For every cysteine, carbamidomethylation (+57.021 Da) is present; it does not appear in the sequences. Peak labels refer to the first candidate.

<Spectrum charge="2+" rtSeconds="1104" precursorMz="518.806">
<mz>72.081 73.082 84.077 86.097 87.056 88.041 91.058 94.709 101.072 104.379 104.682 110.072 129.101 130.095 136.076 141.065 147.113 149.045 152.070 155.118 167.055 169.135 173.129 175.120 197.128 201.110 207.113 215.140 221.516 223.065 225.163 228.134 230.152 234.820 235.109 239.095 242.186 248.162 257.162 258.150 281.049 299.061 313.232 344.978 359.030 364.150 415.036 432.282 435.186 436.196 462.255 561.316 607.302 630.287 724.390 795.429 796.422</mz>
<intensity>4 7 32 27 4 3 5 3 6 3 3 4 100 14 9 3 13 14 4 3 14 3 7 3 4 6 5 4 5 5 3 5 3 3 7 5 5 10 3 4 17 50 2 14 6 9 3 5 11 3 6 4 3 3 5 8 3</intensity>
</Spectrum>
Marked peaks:
m/z 147.11: y1
m/z 248.16: y2
m/z 432.28: y4
m/z 561.32: y5
m/z 724.39: y6
m/z 795.43: y7
m/z 462.26: y8 2+
m/z 242.19: b2
m/z 129.10: y1-H2O
m/z 230.15: y2-H2O
m/z 225.16: b2-NH3
m/z 86.10: imm. L/I
m/z 136.08: imm. Y
Call: LKAYEAITK
Probability: 99%
PTMs: none; Molecular formula: C48H81N11O14; Bond coverage: 7 of 8; From protein: DNA-directed RNA polymerase subunit beta (rpoB, Q04IK6); Precursor neutral mass: 1035.597 Da

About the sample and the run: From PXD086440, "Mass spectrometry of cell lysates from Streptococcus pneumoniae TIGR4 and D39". Species listed for the study: Streptococcus pneumoniae TIGR4 and Streptococcus pneumoniae D39. Experimental condition: strain: TIGR4; genotype: wild type; material: cell lysate; extract: size-exclusion fractions 4-5, >10 kDa, SDS-PAGE band. For digestion, trypsin was used. Acquisition was done on Q Exactive HF.